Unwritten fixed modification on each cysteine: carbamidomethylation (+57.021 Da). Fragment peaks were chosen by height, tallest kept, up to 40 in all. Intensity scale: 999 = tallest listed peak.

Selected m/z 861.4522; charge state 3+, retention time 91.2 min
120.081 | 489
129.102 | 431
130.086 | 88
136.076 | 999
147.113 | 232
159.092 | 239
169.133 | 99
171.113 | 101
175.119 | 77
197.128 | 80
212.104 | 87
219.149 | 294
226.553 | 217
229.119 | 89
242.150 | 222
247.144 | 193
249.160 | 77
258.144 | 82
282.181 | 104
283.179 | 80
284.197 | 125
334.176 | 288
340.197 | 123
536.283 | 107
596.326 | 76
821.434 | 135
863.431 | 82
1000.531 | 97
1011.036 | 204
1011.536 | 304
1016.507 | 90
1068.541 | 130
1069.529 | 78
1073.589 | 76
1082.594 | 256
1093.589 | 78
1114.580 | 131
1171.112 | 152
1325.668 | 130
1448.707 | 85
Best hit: LGYIDPNKVLQNYDKWVNFQK (probable, 90%)
PTMs: none | Chemical formula: C121H180N30O33 | Cleavages seen: 7 of 20 | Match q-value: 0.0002 | Source protein: Outer membrane protein (Ferpe_0327, H9UAC5) | Position in protein: 32-52 | Taxon: Fervidobacterium pennivorans | Precursor neutral mass: 2581.335 Da | Order not fixed by the main ion series: L1-G2, P6-K15, W16-V17, N18-Q20
Fragment matches:
imm. Y	136.076
imm. F	120.081
y1-H2O	129.102
y16++ isotope	1011.536
b3	334.176
imm. W	159.092
y1	147.113
int(LQ)	242.150
y16++	1011.036
y6	821.434
y17++	1068.541
int(PNK)	340.197
y4	536.283
b2	171.113
int(ID)	229.119
y1-NH3	130.086
int(PN)	212.104
y2-NH3	258.144

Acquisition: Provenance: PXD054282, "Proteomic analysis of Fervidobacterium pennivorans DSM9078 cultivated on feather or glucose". The specimen is from Fervidobacterium pennivorans DSM 9078. Sample conditions: strain: DSM 9078; genome: CP003260. Proteins were subjected to digestion with trypsin. Instrument = Orbitrap Exploris 480.